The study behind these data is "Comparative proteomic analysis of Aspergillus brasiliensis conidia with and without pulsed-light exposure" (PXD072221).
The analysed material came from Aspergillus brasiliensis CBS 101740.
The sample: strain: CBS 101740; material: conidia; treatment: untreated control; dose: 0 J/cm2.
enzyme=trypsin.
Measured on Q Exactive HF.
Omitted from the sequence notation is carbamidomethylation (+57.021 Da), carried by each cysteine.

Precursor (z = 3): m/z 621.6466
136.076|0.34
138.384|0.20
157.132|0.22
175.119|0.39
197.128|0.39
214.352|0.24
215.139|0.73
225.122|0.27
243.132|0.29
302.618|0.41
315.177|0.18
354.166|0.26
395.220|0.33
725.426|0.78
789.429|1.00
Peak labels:
y1 +R 175.119
y7 789.429
y7²⁺ 395.220
b2 +EI 243.132
y7-CH4SO 725.426
b2-H2O 225.122
b3-H2O 354.166
a2 215.139
Sequences that fit:
1. EIELAEIEM(+15.99)PGLM(+15.99)SIR (prob. 60%)
Observed mass: 1861.918 Da